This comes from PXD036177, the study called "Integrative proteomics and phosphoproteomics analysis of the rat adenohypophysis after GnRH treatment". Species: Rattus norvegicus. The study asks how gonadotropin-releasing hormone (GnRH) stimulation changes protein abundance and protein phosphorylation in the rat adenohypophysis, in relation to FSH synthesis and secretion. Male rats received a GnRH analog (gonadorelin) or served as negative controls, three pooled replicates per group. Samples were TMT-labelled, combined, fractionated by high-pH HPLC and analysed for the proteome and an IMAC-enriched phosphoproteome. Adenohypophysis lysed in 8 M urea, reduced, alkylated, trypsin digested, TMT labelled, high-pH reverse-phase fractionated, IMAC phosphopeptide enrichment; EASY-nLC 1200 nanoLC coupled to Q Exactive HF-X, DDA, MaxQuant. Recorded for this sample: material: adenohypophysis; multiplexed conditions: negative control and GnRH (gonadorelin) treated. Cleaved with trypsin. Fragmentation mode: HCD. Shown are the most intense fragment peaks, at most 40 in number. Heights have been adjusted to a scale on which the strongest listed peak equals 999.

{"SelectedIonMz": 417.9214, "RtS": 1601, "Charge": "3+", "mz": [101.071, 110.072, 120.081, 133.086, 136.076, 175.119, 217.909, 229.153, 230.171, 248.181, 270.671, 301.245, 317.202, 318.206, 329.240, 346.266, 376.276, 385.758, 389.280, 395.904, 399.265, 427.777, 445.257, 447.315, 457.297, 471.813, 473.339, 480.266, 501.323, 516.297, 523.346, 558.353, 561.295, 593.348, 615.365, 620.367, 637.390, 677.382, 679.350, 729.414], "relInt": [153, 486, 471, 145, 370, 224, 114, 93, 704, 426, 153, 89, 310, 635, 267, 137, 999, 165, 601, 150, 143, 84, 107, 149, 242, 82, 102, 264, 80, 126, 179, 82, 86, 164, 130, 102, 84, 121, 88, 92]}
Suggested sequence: [TMT6plex]-VQTGNFK[TMT6plex], 0.99
Chemical formula: C51[13C]8H96N12[15N]2O15 | Theoretical neutral mass: 1250.7389 Da | Precursor mass error: +2.8 ppm | Backbone bonds with an ion: 6 of 6 | Source protein: Utrophin (Utrn, G3V7L1) | Protein positions: 555-561 | Precursor neutral mass: 1250.742 Da | Residues whose order the peaks leave open: none
Matched peaks:
101.071,imm Q
120.081,imm F
230.171,intact tag
301.245,a1
329.240,b1
376.276,y1
457.297,b2
523.346,y2
558.353,b3
615.365,b4
620.367,y3-NH3
637.390,y3
677.382,y4-NH3
729.414,b5